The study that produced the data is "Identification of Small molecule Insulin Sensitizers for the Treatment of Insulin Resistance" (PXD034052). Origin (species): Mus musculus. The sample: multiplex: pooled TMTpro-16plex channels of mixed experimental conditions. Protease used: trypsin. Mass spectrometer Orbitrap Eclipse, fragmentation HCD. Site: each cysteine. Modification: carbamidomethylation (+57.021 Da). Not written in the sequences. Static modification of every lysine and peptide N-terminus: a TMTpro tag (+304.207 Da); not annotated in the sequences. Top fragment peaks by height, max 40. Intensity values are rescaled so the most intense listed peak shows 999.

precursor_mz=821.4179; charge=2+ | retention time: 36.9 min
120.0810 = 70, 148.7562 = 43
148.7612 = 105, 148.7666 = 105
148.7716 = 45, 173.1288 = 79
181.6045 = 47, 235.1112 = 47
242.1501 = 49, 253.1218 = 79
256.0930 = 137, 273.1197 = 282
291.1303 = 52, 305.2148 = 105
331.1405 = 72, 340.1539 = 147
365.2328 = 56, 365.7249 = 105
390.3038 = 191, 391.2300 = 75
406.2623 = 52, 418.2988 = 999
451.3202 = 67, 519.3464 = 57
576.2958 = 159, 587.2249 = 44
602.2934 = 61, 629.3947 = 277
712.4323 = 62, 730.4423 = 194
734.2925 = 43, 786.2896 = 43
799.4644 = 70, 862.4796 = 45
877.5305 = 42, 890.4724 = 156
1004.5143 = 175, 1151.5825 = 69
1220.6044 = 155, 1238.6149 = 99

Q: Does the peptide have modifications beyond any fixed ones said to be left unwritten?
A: No modification to report.

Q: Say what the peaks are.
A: imm F = 120.0810, int(IQ) = 242.1501, y3-H2O+ = 273.1197, y3+ = 291.1303, cleaved tag = 305.2148, a1+ = 390.3038, b1+ = 418.2988, int(PNTCN) = 587.2249, b3+ = 629.3947, b4-H2O+ = 712.4323, b4+ = 730.4423, int(PNTCNF) = 734.2925, a5+ = 862.4796, b5+ = 890.4724, b6+ = 1004.5143, b7+ = 1151.5825, b8-H2O+ = 1220.6044, b8+ = 1238.6149

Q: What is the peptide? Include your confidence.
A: LPNTCNFSIQGS, very high, 99%

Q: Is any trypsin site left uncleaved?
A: Missed sites: 0.

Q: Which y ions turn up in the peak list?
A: y3.

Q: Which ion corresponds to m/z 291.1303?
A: m/z 291.1303 corresponds to y3+, i.e. the last 3 residues (QGS), charge 1+.